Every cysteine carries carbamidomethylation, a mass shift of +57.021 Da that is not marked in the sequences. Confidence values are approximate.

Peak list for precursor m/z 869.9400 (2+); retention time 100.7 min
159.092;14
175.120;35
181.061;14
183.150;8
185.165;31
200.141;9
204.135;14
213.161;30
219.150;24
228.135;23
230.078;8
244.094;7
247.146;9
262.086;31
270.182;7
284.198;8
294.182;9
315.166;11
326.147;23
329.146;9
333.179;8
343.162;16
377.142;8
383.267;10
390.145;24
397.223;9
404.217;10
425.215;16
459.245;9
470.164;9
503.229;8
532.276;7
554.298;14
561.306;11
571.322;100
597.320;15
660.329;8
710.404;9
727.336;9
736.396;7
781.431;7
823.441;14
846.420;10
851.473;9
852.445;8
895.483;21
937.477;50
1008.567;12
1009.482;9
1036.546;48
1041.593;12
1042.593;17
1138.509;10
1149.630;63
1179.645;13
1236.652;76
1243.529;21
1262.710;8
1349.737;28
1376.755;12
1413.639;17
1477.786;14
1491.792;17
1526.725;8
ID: NM[+15.9949]QLGGNINAIQFFR
Probability: 0.99
Modified residues: oxidation on M2
Molecular formula: C76H119N23O22S
Theoretical neutral mass: 1737.8621 Da
Intensity explained: 30%
Cleavages seen: 10 of 14
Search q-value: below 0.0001
Protein match: Arf-GAP domain-containing protein (101746692, A0A8R1WJT7)
Protein's organism: Bombyx mori
Measured neutral mass: 1737.865 Da
Labelled peaks:
y1 175.120
int. LGG 228.135
b2 262.086
b3-64 326.147
b3 390.145
b4 503.229
y4 597.320
y5 710.404
y6 781.431
y7 895.483
y8 1008.567
y10 1179.645
y11 1236.652
y12 1349.737
y13 1477.786

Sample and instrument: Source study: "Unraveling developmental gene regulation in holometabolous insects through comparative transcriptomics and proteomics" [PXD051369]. Organism(s): Bombyx mori. The protein sample was treated with trypsin for digestion. Instrument used: Orbitrap Exploris 480. Fragmentation used: HCD.